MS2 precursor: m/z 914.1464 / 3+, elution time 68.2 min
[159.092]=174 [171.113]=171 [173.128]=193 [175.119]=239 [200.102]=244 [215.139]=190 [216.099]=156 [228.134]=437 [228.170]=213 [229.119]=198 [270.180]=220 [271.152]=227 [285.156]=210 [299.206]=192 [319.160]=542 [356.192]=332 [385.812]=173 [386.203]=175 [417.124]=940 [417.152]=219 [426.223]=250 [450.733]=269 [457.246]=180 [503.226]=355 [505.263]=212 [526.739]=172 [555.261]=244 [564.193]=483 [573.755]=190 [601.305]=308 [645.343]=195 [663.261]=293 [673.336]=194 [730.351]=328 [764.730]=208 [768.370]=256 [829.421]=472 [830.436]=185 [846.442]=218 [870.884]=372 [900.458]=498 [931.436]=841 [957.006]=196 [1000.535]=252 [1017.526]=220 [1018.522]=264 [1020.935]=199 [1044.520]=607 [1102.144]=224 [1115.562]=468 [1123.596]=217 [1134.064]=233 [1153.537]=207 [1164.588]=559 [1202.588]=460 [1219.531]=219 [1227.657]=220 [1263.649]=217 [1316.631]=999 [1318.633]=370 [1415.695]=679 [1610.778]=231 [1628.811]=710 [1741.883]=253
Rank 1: [Carbamidomethyl]-IGQM[Oxidation]GLGVAVLGGVVNSALYNVEGGHR 90%
Intensity explained: 47%
Organism: Drosophila melanogaster
Precursor neutral mass: 2739.417 Da
Residues the ladder does not order: G5-L6, G12-V14, N21-V22, G24-H26
Assigned peaks:
[159.092]=174 [?] [171.113]=171 [b1] [173.128]=193 [?] [175.119]=239 [y1] [200.102]=244 [?] [215.139]=190 [?] [216.099]=156 [?] [228.134]=437 [b2] [228.170]=213 [?] [229.119]=198 [internal VE] [270.180]=220 [internal LGV] [271.152]=227 [?] [285.156]=210 [?] [299.206]=192 [?] [319.160]=542 [?] [356.192]=332 [b3] [385.812]=173 [?] [386.203]=175 [internal NSAL] [417.124]=940 [?] [417.152]=219 [?] [426.223]=250 [y4] [450.733]=269 [?] [457.246]=180 [?] [503.226]=355 [b4] [505.263]=212 [?] [526.739]=172 [?] [555.261]=244 [y5] [564.193]=483 [?] [573.755]=190 [?] [601.305]=308 [?] [645.343]=195 [?] [663.261]=293 [?] [673.336]=194 [b6] [730.351]=328 [b7] [764.730]=208 [?] [768.370]=256 [y7] [829.421]=472 [b8] [830.436]=185 [?] [846.442]=218 [?] [870.884]=372 [?] [900.458]=498 [b9] [931.436]=841 [y8] [957.006]=196 [?] [1000.535]=252 [?] [1017.526]=220 [?] [1018.522]=264 [?] [1020.935]=199 [?] [1044.520]=607 [y9] [1102.144]=224 [?] [1115.562]=468 [y10] [1123.596]=217 [?] [1134.064]=233 [?] [1153.537]=207 [?] [1164.588]=559 [?] [1202.588]=460 [y11] [1219.531]=219 [?] [1227.657]=220 [?] [1263.649]=217 [?] [1316.631]=999 [y12] [1318.633]=370 [?] [1415.695]=679 [y13] [1610.778]=231 [?] [1628.811]=710 [y16] [1741.883]=253 [y17]

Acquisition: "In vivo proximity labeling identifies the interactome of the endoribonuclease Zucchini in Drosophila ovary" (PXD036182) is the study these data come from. Organism of origin: Drosophila melanogaster. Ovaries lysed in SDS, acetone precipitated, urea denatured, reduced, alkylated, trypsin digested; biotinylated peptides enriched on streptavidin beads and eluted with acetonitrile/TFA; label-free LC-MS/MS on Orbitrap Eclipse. Recorded for this sample: material: ovary; extract: streptavidin-enriched biotinylated peptides. Cleaved with trypsin. Mass spectrometer Orbitrap Eclipse, fragmentation HCD.